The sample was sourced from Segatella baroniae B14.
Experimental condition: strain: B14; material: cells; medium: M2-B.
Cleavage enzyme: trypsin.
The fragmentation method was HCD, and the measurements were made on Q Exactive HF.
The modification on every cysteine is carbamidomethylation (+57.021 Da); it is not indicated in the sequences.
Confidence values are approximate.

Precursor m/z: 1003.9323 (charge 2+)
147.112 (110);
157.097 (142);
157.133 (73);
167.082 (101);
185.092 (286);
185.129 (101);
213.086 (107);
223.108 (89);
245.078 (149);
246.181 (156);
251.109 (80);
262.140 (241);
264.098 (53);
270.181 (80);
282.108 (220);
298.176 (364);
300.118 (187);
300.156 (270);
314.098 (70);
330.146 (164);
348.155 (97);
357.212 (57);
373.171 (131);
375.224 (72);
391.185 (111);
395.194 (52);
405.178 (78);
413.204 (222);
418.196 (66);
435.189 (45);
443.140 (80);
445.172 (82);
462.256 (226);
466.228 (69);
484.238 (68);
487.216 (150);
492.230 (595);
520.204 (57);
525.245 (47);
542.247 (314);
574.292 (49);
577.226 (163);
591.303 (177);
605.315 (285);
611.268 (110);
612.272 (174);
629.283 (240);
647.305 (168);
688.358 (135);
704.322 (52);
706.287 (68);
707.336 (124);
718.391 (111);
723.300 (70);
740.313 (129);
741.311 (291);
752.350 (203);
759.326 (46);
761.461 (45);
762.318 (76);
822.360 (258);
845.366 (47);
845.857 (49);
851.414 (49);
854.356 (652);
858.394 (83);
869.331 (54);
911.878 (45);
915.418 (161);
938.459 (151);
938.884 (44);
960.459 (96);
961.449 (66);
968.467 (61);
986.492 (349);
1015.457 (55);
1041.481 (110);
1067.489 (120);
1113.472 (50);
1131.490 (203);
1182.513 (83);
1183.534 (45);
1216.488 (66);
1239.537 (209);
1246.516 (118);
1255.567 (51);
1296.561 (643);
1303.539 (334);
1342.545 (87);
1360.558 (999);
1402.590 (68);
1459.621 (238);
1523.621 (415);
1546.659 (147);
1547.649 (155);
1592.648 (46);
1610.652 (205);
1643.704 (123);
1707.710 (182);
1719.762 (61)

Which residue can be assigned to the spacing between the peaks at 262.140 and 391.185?
gap=129.045; residue=glutamate (E); residue mass=129.043

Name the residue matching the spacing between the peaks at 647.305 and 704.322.
A gap of 57.017 fits glycine (G), residue mass 57.021.

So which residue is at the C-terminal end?
K (lysine).

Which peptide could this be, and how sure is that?
LADPSYGGDESYM(+15.99)ITEDK - 0.99

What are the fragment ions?
y1 147.112
y2 262.140
y3 391.185
y4 492.230
y5 605.315
y6 752.350
y7 915.418
y9 1131.490
y10 1246.516
y11 1303.539
y12 1360.558
y13 1523.621
y13++ 762.318
y14 1610.652
y15 1707.710
y15++ 854.356
y16++ 911.878
b2 185.129
b3 300.156
b5 484.238
b6 647.305
b7 704.322
y3-H2O 373.171
y7-CH4SO 851.414
y9-CH4SO 1067.489
y9-H2O 1113.472
y10-CH4SO 1182.513
y11-CH4SO 1239.537
y12-CH4SO 1296.561
y12-H2O 1342.545
y13-CH4SO 1459.621
y14-CH4SO 1546.659
y14-H2O 1592.648
y15-CH4SO 1643.704
y15-CH4SO++ 822.360
y17-NH3++ 938.884
b5-H2O 466.228
a2 157.133
internal-PS-CO 157.097
internal-PS-H2O 167.082
internal-PS 185.092
internal-DP 213.086
internal-DE 245.078
internal-DPS-H2O 282.108
internal-DPS 300.118
internal-PSY-H2O 330.146
internal-PSY 348.155
internal-PSYG 405.178
internal-PSYGGD 577.226
y14-CH4SO iso1 1547.649

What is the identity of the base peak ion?
m/z 1360.558 is y12: the last 12 residues (GGDESYMITEDK), charge 1+.

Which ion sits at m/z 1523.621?
The identity of the m/z 1523.621 peak is y13: the last 13 residues (YGGDESYMITEDK), charge 1+.